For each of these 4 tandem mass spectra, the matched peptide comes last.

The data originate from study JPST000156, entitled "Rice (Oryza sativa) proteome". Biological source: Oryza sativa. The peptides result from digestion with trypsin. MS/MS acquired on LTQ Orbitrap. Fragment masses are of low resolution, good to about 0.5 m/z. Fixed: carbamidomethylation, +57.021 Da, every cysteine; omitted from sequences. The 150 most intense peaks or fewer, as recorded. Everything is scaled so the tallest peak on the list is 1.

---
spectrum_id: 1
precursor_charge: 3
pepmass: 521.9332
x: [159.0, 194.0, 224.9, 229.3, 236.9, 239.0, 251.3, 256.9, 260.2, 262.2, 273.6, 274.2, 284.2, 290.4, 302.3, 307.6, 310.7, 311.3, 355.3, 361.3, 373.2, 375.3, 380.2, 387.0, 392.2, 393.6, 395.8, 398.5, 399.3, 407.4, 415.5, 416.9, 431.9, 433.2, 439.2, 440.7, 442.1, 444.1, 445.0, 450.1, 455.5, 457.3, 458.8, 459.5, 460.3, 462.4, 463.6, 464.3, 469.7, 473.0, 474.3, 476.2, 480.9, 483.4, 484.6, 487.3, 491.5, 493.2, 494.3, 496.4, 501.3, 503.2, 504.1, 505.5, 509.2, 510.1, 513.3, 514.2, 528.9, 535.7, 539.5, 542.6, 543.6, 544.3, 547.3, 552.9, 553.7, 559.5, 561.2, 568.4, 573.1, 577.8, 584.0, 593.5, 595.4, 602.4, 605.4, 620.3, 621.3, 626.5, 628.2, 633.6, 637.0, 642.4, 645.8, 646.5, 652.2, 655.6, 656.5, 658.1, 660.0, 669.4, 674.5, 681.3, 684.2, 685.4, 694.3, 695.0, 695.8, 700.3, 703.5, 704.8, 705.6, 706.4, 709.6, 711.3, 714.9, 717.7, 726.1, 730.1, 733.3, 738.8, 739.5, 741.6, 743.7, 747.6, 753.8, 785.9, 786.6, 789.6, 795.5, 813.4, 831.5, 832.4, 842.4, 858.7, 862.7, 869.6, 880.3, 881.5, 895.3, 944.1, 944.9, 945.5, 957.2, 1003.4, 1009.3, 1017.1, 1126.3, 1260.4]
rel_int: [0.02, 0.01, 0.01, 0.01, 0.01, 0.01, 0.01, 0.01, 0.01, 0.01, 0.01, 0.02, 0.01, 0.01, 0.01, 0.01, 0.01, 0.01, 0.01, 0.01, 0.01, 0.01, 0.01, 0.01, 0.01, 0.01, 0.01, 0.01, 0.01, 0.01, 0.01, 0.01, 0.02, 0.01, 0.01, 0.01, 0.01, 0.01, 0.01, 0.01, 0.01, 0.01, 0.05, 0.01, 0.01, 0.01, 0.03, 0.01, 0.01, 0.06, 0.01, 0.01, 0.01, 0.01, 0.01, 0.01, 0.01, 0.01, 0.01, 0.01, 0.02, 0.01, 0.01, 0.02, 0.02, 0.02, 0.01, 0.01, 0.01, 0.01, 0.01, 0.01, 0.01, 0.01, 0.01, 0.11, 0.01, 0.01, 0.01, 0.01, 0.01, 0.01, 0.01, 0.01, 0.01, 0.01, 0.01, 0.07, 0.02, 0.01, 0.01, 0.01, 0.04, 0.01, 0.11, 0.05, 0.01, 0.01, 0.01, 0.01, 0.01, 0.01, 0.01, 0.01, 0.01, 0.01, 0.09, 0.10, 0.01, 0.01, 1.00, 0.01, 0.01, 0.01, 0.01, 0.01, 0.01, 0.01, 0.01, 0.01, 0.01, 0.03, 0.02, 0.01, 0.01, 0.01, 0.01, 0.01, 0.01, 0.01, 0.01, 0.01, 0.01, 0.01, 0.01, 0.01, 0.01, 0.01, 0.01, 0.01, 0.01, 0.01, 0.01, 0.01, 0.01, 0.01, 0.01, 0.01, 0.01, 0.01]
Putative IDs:
  SADWSHFLTGSLDK - 90%
Annotated peaks:
620.3  y6
552.9  y10 2+
645.8  y11 2+
703.5  y12 2+
738.8  y13 2+
473.0  b8 2+
637.0  y11-H2O 2+
694.3  y12-H2O 2+
621.3  y6 iso1

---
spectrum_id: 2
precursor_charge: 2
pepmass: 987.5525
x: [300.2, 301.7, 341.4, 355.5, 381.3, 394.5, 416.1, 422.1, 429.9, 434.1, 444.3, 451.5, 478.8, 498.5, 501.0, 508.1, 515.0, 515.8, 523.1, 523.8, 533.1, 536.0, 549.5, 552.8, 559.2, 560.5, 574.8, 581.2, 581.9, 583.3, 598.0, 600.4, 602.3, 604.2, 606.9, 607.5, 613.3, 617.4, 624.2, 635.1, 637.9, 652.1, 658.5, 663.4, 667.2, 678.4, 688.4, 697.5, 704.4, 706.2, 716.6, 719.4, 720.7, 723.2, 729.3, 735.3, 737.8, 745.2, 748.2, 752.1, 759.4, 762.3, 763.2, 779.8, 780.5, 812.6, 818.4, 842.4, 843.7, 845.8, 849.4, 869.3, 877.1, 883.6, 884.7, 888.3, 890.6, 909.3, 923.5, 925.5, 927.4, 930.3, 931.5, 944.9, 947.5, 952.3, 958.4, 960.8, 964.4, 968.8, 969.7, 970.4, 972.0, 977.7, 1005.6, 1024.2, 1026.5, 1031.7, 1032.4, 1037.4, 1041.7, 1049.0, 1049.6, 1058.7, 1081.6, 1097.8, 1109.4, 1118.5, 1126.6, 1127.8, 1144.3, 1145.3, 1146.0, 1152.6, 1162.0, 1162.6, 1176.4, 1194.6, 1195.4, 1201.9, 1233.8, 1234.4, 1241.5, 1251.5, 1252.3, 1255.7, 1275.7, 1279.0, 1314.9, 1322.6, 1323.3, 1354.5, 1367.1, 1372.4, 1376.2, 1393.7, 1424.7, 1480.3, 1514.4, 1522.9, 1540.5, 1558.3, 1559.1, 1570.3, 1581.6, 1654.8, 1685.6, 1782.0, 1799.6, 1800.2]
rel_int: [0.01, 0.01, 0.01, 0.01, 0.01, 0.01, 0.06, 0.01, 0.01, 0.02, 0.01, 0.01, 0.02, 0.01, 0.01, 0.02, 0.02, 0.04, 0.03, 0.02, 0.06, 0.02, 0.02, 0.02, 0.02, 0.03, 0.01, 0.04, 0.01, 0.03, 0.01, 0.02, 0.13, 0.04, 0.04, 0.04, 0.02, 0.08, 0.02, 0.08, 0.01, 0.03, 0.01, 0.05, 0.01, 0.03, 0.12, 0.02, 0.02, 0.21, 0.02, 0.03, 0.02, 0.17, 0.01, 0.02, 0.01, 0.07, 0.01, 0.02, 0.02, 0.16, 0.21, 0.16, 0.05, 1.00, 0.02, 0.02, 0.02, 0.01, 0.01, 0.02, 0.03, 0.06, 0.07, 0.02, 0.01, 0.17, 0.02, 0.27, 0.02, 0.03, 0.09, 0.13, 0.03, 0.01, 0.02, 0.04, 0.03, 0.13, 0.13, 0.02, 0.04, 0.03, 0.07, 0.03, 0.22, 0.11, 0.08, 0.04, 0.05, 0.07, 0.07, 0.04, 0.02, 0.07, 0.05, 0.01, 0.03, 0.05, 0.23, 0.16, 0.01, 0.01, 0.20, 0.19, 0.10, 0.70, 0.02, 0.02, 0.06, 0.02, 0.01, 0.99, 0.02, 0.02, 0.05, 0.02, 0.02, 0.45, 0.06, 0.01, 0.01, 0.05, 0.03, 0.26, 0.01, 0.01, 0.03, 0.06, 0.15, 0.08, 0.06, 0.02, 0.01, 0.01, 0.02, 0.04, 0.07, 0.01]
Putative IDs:
  GVYNFAAGPATLPLSVLQR - 99%
Annotated peaks:
602.3  y5
812.6  y7
925.5  y8
1026.5  y9
1194.6  y11
1251.5  y12
1322.6  y13
1393.7  y14
909.3  y17 2+
434.1  b4
581.2  b5
652.1  b6
723.2  b7
877.1  b9
1162.6  b12
1372.4  b14
1233.8  y12-H2O
617.4  y12-H2O 2+
688.4  y14-H2O 2+
635.1  b6-NH3
706.2  b7-NH3
762.3  b8-H2O
763.2  b8-NH3
930.3  b10-H2O
931.5  b10-NH3
1144.3  b12-H2O
1540.5  b16-H2O or y15
1145.3  b12-H2O iso1
1195.4  y11 iso1

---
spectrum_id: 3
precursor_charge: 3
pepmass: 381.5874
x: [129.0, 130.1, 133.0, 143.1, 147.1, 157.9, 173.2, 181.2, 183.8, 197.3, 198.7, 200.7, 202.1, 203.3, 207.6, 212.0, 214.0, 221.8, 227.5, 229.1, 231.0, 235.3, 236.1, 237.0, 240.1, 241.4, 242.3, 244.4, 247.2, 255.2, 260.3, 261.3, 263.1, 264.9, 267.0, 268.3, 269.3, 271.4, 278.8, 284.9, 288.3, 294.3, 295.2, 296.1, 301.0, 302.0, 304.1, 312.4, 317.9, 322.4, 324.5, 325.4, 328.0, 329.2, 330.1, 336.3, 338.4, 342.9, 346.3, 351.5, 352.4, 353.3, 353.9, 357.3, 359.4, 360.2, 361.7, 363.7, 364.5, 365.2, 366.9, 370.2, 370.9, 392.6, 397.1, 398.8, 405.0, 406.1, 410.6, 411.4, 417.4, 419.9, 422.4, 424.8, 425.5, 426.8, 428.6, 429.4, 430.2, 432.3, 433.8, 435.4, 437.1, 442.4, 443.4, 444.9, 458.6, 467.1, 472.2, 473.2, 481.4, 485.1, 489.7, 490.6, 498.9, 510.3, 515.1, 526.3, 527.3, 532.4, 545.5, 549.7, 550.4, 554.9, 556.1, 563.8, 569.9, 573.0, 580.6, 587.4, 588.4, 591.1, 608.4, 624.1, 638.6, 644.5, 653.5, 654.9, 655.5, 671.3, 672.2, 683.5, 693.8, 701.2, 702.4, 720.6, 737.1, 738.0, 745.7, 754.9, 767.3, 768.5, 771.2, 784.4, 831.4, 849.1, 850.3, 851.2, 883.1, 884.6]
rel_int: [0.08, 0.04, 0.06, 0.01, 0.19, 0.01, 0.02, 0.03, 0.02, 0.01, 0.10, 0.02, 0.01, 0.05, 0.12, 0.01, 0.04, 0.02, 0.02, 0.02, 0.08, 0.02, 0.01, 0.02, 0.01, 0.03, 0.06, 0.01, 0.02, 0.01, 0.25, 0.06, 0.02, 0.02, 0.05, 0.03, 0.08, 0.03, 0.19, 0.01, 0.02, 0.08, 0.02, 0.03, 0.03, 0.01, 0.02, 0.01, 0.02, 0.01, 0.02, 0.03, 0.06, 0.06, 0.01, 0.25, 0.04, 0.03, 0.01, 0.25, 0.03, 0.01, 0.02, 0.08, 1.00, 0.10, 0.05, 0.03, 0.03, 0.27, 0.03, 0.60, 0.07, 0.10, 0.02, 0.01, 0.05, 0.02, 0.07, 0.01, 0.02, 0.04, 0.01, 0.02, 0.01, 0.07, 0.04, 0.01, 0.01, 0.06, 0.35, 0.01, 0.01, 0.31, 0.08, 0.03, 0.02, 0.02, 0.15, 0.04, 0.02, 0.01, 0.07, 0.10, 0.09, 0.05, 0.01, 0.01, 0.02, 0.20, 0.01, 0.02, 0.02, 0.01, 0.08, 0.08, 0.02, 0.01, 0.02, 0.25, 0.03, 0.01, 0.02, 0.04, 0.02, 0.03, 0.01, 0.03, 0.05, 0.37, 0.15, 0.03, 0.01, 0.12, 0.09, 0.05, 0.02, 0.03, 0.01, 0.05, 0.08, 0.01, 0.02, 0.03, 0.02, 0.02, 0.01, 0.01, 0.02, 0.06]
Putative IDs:
  KISINDLVIK - 99%
Annotated peaks:
147.1  y1
260.3  y2
359.4  y3
587.4  y5
294.3  y5 2+
351.5  y6 2+
278.8  b5 2+
671.3  b6
336.3  b6 2+
392.6  b7 2+
442.4  b4 or b8 2+
498.9  b9 2+ or y9-H2O 2+
360.2  y3 iso1
588.4  y5 iso1
672.2  b6 iso1

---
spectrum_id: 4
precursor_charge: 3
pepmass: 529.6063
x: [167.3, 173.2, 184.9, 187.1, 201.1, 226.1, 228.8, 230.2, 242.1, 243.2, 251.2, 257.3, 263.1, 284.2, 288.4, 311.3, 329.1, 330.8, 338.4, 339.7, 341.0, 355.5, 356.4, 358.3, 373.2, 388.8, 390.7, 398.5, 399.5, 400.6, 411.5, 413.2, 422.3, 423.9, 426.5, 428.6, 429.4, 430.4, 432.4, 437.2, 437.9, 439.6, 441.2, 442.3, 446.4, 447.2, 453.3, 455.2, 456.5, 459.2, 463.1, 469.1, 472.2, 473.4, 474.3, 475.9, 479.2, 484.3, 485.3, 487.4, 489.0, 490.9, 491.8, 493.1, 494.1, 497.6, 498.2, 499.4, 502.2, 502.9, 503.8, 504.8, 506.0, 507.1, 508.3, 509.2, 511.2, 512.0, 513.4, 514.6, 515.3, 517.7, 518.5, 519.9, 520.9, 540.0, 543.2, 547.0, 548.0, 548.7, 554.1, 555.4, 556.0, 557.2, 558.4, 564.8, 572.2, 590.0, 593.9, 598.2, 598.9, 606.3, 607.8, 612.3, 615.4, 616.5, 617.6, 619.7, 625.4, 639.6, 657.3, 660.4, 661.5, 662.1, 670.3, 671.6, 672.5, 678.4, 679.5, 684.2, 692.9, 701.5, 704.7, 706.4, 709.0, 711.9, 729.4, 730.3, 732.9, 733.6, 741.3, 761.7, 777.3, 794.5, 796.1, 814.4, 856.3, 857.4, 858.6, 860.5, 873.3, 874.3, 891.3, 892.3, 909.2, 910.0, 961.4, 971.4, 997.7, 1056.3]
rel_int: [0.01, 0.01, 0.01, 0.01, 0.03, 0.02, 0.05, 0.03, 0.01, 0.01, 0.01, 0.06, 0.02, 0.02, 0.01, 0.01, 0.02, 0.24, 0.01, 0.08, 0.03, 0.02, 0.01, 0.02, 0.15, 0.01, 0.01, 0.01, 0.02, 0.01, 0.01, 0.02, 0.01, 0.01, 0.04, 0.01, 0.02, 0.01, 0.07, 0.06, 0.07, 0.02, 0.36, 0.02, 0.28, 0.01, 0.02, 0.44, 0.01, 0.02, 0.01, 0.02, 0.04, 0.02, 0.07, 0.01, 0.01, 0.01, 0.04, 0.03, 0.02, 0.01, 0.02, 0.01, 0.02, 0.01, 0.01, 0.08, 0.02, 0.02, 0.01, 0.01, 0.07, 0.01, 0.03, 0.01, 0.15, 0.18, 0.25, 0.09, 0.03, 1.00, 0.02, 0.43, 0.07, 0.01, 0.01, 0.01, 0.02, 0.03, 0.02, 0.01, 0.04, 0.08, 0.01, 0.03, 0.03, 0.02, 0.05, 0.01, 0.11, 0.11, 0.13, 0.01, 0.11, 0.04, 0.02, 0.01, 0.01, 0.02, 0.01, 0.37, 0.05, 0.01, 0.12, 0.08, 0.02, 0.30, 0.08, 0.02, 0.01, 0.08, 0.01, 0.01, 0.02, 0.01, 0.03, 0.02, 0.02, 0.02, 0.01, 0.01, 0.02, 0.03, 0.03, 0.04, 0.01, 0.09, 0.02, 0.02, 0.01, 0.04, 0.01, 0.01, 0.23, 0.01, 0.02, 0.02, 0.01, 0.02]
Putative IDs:
  DNQTIHSLFGTPTR - 99%
Annotated peaks:
373.2  y3
474.3  y4
678.4  y6
508.3  y9 2+
564.8  y10 2+
615.4  y11 2+
230.2  b2
459.2  b4
572.2  b5
909.2  b8
455.2  b8 2+
557.2  b10 2+
607.8  b11 2+
513.4  y5-H2O
660.4  y6-H2O
499.4  y9-H2O 2+
606.3  y11-H2O 2+
670.3  y12-H2O 2+
441.2  b4-H2O
446.4  b8-H2O 2+
519.9  b9-H2O 2+
598.9  b11-H2O 2+
442.3  b4-H2O iso1
661.5  y6-H2O iso1
910.0  b8 iso1